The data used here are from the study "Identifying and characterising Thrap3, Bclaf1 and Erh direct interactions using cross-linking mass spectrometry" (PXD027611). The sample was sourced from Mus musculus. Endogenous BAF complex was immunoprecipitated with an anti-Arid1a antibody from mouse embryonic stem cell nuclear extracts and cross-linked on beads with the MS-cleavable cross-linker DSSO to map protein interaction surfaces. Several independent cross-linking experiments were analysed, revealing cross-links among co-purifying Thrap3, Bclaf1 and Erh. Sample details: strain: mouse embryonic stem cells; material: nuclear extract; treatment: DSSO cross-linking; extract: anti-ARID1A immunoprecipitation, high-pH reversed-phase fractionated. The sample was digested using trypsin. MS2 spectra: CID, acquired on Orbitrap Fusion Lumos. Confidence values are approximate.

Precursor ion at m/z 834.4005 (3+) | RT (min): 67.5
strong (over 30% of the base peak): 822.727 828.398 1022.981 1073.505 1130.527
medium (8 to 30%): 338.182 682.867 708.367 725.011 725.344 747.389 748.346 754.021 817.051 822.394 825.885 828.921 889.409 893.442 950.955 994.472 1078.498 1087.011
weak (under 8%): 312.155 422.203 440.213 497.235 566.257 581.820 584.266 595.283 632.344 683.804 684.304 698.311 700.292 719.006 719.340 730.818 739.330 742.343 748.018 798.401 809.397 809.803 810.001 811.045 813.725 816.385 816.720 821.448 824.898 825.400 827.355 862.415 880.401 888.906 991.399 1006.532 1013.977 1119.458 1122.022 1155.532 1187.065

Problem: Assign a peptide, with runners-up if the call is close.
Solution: QLSQGSDEYETTRGQILQEYR
Conf.: very high

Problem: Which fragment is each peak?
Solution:
828.40	precursor-H2O+++
1130.53	y19++
1022.98	y17++
1073.51	b19-H2O++
994.47	y16++
950.96	y15++
893.44	y14++
682.87	y11++
828.92	y13++
754.02	y19+++
725.34	y18+++ isotope
1087.01	y18++
747.39	y12++
708.37	y5
1078.50	y18-NH3++
725.01	y18+++
338.18	y2
889.41	b16-NH3++ isotope
1006.53	y8
698.31	b7-H2O
888.91	b16-NH3++
821.45	y6
595.28	y4
1013.98	y17-H2O++
632.34	y10++
497.24	b5-NH3
1122.02	y19-NH3++
1119.46	b10-H2O
581.82	y9++
1187.07	y20++
584.27	b6-NH3
1155.53	b20-NH3++
991.40	b9-NH3
440.21	b4-NH3
827.36	b8-H2O
312.16	b3-NH3
739.33	b13-H2O++